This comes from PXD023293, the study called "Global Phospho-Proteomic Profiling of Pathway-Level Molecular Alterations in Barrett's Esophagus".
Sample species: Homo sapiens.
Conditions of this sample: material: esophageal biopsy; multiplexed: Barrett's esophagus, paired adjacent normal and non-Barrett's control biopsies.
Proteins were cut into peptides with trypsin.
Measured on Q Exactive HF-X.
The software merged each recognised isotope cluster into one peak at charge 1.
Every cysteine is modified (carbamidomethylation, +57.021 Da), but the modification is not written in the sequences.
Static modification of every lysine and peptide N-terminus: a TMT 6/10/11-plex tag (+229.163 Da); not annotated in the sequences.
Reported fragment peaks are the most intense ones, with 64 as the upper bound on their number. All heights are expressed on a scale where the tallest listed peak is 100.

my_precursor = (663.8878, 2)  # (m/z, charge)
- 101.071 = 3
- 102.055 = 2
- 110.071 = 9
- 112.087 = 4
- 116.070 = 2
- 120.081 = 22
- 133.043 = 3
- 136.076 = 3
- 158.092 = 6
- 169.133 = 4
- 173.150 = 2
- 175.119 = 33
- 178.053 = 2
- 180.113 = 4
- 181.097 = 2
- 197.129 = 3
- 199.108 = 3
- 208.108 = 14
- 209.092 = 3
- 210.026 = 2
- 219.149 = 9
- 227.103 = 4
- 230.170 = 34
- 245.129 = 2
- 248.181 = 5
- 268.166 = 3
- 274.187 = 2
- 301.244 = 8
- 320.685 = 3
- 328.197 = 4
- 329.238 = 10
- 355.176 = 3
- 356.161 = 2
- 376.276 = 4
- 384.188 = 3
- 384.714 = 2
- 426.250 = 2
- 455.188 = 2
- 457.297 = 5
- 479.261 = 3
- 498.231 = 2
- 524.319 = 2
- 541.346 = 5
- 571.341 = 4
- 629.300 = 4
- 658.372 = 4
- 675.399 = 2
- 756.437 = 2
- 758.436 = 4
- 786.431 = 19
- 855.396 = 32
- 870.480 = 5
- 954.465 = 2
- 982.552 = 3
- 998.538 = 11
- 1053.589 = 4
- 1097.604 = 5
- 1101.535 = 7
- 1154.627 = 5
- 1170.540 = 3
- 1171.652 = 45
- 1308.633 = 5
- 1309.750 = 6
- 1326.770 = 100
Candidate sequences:
  VQNSQPVAVR: confident
Formula: C54[13C]4H100N17[15N]O17 | Precursor error: -0.6 ppm | Cleavages seen: 8 of 9 | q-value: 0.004 | Protein: Kinesin-1 heavy chain (KIF5B, P33176) | Protein positions: 947-956
Peak annotations: imm Q at 101.071, imm R-NH3 at 112.087, y1-NH3 at 158.092, y1 at 175.119, tag ion at 230.170, int(PVA) at 268.166, y2 at 274.187, a1 at 301.244, y3-NH3 at 328.197, b1 at 329.238, b2 at 457.297, y5-NH3 at 524.319, y5 at 541.346, b3 at 571.341, b4 at 658.372, y7 at 756.437, a5 at 758.436, b5 at 786.431, y8 at 870.480, b7 at 982.552, y9 at 998.538, b8 at 1053.589, prec at 1326.770